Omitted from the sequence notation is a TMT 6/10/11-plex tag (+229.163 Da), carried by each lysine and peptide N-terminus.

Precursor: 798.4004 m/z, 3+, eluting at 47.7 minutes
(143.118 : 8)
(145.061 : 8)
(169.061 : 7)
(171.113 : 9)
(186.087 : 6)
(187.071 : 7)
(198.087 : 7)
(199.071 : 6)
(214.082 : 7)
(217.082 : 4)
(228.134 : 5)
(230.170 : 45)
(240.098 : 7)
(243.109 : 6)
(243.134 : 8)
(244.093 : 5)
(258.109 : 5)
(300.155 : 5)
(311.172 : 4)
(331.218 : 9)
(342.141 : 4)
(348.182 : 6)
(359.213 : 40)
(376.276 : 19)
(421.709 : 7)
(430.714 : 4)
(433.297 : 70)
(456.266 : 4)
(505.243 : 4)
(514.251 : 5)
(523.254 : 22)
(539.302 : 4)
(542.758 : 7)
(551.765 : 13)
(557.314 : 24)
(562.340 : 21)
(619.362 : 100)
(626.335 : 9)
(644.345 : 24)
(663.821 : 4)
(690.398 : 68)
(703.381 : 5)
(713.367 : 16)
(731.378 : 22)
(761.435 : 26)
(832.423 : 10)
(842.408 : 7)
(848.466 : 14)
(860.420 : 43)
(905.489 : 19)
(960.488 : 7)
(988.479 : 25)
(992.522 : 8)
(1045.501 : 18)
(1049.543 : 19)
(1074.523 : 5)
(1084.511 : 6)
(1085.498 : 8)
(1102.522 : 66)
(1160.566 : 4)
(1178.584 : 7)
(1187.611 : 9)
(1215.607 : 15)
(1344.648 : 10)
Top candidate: EPTSSEQGGLEGSGSAAGEGK 0.99
Modifications: only the fixed ones
Chemical formula: C92[13C]8H163N25[15N]2O40
Calculated mass: 2392.1760 Da
Error: +1.4 ppm
Intensity explained: 91%
Bond coverage: 20 of 20
Protein match: UBX domain-containing protein 1 (UBXN1, Q04323)
Location: 63-83
Precursor neutral mass: 2392.179 Da
Peaks accounted for: y4 = 619.362, y2 = 433.297, y5 = 690.398, b9 = 1102.522, cleaved tag = 230.170, b6 = 860.420, b1 = 359.213, y6 = 761.435, b7 = 988.479, b4 = 644.345, b3 = 557.314, b5 = 731.378, y3 = 562.340, y8 = 905.489, y10 = 1049.543, y1 = 376.276, b8 = 1045.501, b5-H2O = 713.367, b10 = 1215.607, y7 = 848.466, a6 = 832.423, b11 = 1344.648, a10 = 1187.611, b4-H2O = 626.335, a1 = 331.218, internal GL = 171.113, internal GS = 145.061, b9-NH3 = 1085.498, internal GL-CO = 143.118, y9 = 992.522, internal LE = 243.134, a7 = 960.488, internal EG = 187.071, y11 = 1178.584, internal EQ-H2O = 240.098, internal EG-H2O = 169.061, b6-H2O = 842.408, internal QGG = 243.109, internal QG = 186.087, b9-H2O = 1084.511, internal SE-H2O = 199.071, internal GGL = 228.134, a5 = 703.381, internal GLE = 300.155, a9 = 1074.523, internal GEG = 244.093, internal EQ = 258.109, b3-H2O = 539.302, b2 = 456.266, y11-H2O = 1160.566, internal SE = 217.082

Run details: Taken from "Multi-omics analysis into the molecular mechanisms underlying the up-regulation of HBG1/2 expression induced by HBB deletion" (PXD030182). The origin of the sample is Homo sapiens. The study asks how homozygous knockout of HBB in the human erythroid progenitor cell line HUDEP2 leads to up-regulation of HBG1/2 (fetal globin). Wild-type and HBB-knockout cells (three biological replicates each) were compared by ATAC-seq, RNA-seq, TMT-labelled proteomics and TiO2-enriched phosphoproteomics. Recorded for this sample: strain: HUDEP2; material: cells; mixed conditions: wild type and HBB knockout. Enzyme: trypsin. Note that the data were acquired on LTQ Orbitrap with HCD fragmentation.